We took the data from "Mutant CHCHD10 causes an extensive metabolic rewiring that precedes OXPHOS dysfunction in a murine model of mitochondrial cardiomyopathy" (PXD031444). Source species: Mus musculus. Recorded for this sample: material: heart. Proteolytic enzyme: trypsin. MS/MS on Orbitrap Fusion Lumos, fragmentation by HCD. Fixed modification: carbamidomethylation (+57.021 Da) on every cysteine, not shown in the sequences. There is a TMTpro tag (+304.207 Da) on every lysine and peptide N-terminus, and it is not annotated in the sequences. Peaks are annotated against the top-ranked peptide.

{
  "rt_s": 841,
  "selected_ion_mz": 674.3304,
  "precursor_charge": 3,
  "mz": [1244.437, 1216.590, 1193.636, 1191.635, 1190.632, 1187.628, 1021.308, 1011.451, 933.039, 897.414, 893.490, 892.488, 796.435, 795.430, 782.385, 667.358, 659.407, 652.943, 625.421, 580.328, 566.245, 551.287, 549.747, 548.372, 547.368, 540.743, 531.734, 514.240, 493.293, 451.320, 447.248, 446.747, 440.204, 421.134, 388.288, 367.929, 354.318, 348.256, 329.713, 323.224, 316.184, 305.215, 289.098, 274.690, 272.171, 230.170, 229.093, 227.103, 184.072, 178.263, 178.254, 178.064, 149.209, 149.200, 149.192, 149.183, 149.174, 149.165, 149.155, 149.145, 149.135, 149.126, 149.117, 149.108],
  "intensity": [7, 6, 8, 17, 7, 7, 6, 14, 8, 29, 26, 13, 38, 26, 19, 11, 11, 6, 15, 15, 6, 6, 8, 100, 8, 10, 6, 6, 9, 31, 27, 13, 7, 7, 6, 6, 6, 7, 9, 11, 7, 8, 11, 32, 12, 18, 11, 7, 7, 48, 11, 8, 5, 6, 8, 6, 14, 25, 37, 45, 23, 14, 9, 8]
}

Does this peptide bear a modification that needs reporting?
No, none to report.

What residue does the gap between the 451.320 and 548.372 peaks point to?
Difference 97.052, in line with proline (P) (residue mass 97.053).

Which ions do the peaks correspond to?
274.690 y(2)^2; 305.215 tag ion; 451.320 y(1); 493.293 b(2); 548.372 y(2); 580.328 b(3); 659.407 y(3)-NH3; 667.358 b(4); 782.385 b(5); 897.414 b(6); 1011.451 b(7)

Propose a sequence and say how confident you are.
STSSDDNSSCQPK, 99%